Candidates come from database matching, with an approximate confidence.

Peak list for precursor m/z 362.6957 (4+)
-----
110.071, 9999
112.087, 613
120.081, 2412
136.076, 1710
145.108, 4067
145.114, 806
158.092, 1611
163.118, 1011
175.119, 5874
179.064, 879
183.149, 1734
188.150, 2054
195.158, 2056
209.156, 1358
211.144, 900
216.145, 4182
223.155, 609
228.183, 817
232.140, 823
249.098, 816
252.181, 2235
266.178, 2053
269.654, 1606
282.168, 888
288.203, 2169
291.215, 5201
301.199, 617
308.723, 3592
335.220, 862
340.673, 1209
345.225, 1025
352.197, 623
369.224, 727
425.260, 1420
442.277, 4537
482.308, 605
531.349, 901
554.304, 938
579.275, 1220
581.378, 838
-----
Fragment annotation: 110.071 -> Imm-H | 175.119 -> y1 | 145.108 -> whole tag | 120.081 -> Imm-F | 288.203 -> y2 | 158.092 -> y1-NH3 | 425.260 -> y3 | 340.673 -> b4^2 | 554.304 -> y4 | 282.168 -> b1 | 112.087 -> Imm-R-NH3
Peptide: [iTRAQ4plex]-HFHNTLEHLR
Confidence: secure, 99%
Not ruled out: nothing close
PTMs: an iTRAQ 4-plex tag on the N-terminus; Precursor error: -4.5 ppm; Cleavages seen: 6 of 9; Species: Mus musculus; Neutral mass: 1446.754 Da; Order not shown by the fragments: F2-N4, T5-L6

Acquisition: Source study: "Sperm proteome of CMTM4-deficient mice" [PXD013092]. The sample was obtained from Mus musculus. The sample: material: sperm; itraq mix: Cmtm4 knockout and wild type. Protease: trypsin. Which instrument? Q Exactive.